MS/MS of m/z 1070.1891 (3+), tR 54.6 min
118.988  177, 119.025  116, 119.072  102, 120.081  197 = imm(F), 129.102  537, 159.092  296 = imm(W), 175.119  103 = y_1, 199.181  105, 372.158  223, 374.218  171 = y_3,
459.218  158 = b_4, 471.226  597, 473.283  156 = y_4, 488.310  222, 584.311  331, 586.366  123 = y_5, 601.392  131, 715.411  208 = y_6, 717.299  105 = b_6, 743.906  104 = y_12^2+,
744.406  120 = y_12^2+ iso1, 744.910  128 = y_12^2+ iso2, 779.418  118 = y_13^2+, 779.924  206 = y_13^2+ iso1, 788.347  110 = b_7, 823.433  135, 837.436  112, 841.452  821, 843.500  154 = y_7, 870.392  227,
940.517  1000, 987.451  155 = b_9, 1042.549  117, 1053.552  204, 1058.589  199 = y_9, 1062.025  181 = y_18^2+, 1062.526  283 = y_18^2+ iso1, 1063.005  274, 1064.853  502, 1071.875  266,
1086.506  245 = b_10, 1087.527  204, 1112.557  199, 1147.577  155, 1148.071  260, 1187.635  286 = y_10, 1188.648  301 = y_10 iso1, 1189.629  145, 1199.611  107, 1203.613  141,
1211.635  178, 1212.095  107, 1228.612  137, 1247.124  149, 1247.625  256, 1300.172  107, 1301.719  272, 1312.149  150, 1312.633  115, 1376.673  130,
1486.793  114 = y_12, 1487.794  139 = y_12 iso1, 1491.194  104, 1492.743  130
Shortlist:
1. KTNDEEAQAVCEAFDAWLENTKEIVQAR	probable
PTMs: none
Elemental formula: C137H214N38O49S
Precursor error: +9.7 ppm
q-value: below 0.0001
Protein match: Redoxin domain protein (Amuc_2173, B2UPV2)
Measured neutral mass: 3207.545 Da
Residues the ladder does not order: K1-D4, Q8-A9, C11-D15, W17-L18, N20-T21, Q26-A27

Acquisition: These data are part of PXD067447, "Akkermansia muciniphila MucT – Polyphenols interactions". The sample comes from Akkermansia muciniphila ATCC BAA-835. Conditions of this sample: strain: MucT (ATCC BAA-835); material: cells; medium: basal medium; treatment: vehicle control; time: 21 h. The peptides result from digestion with trypsin. Acquisition details: instrument Orbitrap Exploris 480, fragmentation HCD.